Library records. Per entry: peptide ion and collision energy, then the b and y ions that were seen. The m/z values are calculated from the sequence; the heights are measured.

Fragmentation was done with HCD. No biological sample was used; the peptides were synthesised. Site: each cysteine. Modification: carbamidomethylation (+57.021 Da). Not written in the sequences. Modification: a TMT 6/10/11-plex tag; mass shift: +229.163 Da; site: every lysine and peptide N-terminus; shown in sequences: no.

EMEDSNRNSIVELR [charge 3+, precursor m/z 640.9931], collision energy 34
288.203=1000 y(2)
594.328=1000 y(10)++
817.388=730 b(12)++
175.119=510 y(1)
734.323=490 b(4)
752.867=270 b(11)++
703.333=190 b(10)++
651.842=140 y(11)++
646.791=130 b(9)++
830.473=130 y(7)
516.314=120 y(4)
619.296=120 b(3)
873.930=120 b(13)++
359.213=110 b(1)
716.430=100 y(6)
546.253=80 b(7)++
781.883=80 y(13)++
417.246=70 y(3)
490.253=70 b(2)
629.398=60 y(5)
821.355=50 b(5)
603.275=40 b(8)++
935.398=30 b(6)

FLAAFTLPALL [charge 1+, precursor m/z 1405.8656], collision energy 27
993.597=1000 b(7)
880.513=400 b(6)
779.465=200 b(5)
1274.771=180 b(10)
632.397=160 b(4)
1161.687=110 b(9)
561.360=70 b(3)
490.323=60 b(2)
413.276=40 y(4)
1090.650=20 b(8)
377.239=10 b(1)

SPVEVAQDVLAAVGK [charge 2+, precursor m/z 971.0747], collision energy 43
642.366=1000 b(4)
317.202=820 b(1)
433.297=800 y(2)
1055.557=420 b(8)
741.434=400 b(5)
532.366=370 y(3)
603.403=360 y(4)
674.440=320 y(5)
513.323=310 b(3)
376.276=270 y(1)
812.472=240 b(6)
787.524=210 y(6)
886.592=130 y(7)
1154.625=120 b(9)
940.530=80 b(7)
1001.619=80 y(8)
1267.710=80 b(10)
1200.715=70 y(10)
1338.747=60 b(11)
414.255=50 b(2)
1129.678=40 y(9)
1299.783=30 y(11)
1409.784=20 b(12)
1428.826=10 y(12)
1624.947=10 y(14)

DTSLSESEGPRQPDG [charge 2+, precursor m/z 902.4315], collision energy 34
864.916=1000 b(14)++
726.353=530 y(7)
345.197=510 b(1)
694.846=360 b(11)++
1078.510=300 b(8)
862.436=250 b(6)
533.277=240 b(3)
942.428=220 y(9)
1459.666=210 y(14)
646.361=190 b(4)
288.119=180 y(3)
758.876=170 b(12)++
1135.532=160 b(9)
1158.502=160 y(11)
446.245=150 b(2)
949.468=140 b(7)
733.393=130 b(5)
1358.618=100 y(13)
669.331=70 y(6)
1271.586=60 y(12)
855.396=50 y(8)
1071.470=50 y(10)
191.066=40 y(2)
416.178=30 y(4)

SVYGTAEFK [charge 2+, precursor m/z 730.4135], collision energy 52
317.202=1000 b(1)
416.271=290 b(2)
376.276=130 y(1)
579.334=100 b(3)
636.355=100 b(4)
523.344=80 y(2)
737.403=50 b(5)
652.387=20 y(3)
723.424=10 y(4)
808.440=10 b(6)